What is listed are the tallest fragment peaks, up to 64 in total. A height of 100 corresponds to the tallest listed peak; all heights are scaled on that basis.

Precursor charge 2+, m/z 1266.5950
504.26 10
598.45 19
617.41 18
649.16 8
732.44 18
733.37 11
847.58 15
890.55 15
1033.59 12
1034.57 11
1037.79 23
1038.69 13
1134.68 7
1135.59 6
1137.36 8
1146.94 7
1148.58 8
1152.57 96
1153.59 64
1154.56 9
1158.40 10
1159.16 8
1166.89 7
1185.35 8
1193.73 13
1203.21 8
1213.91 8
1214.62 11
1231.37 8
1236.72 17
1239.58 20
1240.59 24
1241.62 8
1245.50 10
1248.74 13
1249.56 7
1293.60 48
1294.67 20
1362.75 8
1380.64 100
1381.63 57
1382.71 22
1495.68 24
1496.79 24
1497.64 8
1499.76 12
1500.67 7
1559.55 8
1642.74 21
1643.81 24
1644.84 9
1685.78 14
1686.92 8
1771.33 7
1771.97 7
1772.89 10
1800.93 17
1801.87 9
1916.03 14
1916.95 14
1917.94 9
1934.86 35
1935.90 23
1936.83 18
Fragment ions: 504.26: y5, 617.41: y6, 732.44: y7, 847.58: y8, 1033.59: y9, 1293.60: y11, 1380.64: y12, 1495.68: y13, 1642.74: y14, 1771.97: y15, 1934.86: y16, 598.45: b6, 890.55: b8, 1152.57: b10, 1239.58: b11, 1499.76: b13, 1685.78: b14, 1800.93: b15, 1362.75: y12-H2O, 1134.68: b10-H2O, 1772.89: a15, 1193.73: b21++ or y21-H2O++, 733.37: y7 13C, 1153.59: b10 13C, 1294.67: y11 13C, 1381.63: y12 13C, 1496.79: y13 13C, 1500.67: b13 13C, 1643.81: y14 13C, 1686.92: b14 13C, 1801.87: b15 13C, 1935.90: y16 13C
Shortlist:
1. KILAGDYEFDSPYWDDISQAAK, 0.99
Calculated mass: 2531.1856 Da | Error: -4.0 ppm | Matched intensity: 69% | Backbone bonds with an ion: 11 of 21 | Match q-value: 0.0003 | Protein: CaM kinase-like vesicle-associated protein (Camkv, Q3UHL1) | Measured neutral mass: 2531.175 Da | Order not fixed by the main ion series: K1-D6, P12-Y13, S18-K22

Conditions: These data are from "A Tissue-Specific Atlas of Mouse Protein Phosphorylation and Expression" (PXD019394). Sample from Mus musculus. Experimental condition: run type: fraction series; material: brain; extract: whole proteome, in-gel tryptic digest; fraction: 7. Protein cleavage by trypsin. How were the spectra acquired? On LTQ Orbitrap, using CID. Low-resolution MS/MS; allow 0.5 m/z on fragment masses.